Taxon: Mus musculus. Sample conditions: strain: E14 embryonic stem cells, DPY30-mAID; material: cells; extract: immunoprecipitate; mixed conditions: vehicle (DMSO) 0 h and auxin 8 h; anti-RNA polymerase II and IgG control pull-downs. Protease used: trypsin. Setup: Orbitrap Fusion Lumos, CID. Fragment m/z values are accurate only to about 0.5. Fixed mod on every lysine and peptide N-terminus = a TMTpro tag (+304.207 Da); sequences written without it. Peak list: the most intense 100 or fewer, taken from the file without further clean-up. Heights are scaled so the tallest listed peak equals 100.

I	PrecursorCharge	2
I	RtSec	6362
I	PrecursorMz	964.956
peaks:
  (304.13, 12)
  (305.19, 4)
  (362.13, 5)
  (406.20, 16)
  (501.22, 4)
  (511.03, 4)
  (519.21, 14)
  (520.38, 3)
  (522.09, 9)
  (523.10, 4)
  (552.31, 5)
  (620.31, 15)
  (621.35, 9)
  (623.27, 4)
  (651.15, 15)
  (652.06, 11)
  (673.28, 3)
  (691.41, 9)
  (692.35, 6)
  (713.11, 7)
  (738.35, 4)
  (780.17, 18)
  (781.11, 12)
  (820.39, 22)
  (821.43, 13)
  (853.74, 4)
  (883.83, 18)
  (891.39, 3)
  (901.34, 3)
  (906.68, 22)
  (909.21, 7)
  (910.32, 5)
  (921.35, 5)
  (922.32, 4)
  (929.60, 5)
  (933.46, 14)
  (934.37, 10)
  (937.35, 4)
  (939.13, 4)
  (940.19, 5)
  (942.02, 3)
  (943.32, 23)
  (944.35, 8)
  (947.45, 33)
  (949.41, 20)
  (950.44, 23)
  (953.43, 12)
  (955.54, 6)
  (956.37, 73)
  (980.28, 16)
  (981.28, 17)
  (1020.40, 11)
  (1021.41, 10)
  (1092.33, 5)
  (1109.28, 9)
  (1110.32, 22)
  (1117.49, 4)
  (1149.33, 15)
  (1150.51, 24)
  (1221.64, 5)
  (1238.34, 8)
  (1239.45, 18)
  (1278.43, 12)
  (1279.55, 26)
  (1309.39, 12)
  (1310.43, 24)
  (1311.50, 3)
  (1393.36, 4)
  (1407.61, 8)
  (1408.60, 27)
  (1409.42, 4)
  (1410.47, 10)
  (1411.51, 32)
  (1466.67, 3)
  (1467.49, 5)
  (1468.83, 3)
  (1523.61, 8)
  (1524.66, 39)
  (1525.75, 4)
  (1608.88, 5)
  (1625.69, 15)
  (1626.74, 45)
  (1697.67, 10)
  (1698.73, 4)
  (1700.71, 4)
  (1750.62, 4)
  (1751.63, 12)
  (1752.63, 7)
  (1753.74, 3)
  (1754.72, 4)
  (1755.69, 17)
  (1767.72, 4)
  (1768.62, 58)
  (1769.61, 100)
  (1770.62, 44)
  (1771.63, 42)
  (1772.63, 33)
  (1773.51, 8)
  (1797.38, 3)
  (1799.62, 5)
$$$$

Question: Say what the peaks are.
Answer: b5 = 820.39; b6 = 949.41; y5 = 780.17; y7 = 980.28; b1 = 406.20; b8 = 1149.33; b3 = 620.31; y4 = 651.15; b11 = 1625.69; b2 = 519.21; b5 iso1 = 821.43; b9 = 1278.43; y2 = 304.13; y10 = 1309.39; b7 = 1020.40; y11 = 1410.47; b4 = 691.41; y3 = 522.09; y8 = 1109.28; y12 = 1523.61; y9 = 1238.34; b10 = 1407.61; y6 = 909.21; y8-NH3 = 1092.33; a6 = 921.35; y6 iso1 = 910.32; b12 = 1754.72; y3 iso1 = 523.10; b2-H2O = 501.22; y11-NH3 = 1393.36; b2 iso1 = 520.38; b4-H2O = 673.28; y6-H2O = 891.39

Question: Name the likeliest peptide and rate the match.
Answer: TLTAEEAEEEW[Dioxidation]ER
Conf.: 0.90

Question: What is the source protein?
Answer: General transcription factor IIF subunit 1 (Gtf2f1, Q3THK3), residues 154 to 166.

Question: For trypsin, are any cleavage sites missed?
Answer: Zero.

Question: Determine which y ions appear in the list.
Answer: y2, y3, y4, y5, y6, y7, y8, y9, y10, y11 and y12.

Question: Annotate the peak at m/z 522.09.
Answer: m/z: 522.09 | Ion: y3 | Description: the last 3 residues (WER), charge 1+